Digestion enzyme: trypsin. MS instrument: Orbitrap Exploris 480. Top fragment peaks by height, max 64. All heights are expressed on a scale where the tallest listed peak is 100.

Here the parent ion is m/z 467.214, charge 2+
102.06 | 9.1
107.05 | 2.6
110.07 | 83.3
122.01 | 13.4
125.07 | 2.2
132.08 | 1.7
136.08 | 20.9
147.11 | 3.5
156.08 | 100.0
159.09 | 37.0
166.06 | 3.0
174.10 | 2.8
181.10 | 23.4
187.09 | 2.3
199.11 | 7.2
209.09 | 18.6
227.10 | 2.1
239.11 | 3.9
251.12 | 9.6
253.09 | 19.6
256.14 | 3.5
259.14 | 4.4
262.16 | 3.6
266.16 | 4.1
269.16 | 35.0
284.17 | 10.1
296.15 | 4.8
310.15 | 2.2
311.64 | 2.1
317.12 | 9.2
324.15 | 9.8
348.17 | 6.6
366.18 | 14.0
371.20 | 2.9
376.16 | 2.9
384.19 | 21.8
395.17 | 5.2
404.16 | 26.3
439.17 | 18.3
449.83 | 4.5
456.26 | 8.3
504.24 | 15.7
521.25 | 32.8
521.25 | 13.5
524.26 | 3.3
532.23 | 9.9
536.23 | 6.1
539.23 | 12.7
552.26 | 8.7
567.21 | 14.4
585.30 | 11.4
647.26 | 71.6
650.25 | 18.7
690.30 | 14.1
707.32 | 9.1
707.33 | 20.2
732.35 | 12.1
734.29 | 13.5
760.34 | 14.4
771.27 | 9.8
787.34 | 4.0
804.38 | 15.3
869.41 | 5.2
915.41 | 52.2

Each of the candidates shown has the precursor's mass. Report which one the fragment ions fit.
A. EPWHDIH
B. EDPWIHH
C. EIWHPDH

A

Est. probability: 90%
Next best: EPWHDLH, 5%
Assigned peaks for the first candidate:
102.06 → a(1)
110.07 → immonium H
156.08 → y(1)
159.09 → immonium W
199.11 → a(2)
209.09 → b(2)-H2O
227.10 → b(2)
253.09 → int. HD
269.16 → y(2)
296.15 → int. WH-CO
324.15 → int. WH
366.18 → y(3)-H2O
384.19 → y(3)
395.17 → b(3)-H2O
439.17 → int. WHD
521.25 → y(4)
532.23 → b(4)-H2O
536.23 → int. PWHD
552.26 → int. WHDI
647.26 → b(5)-H2O
707.32 → y(5)
760.34 → b(6)-H2O
804.38 → y(6)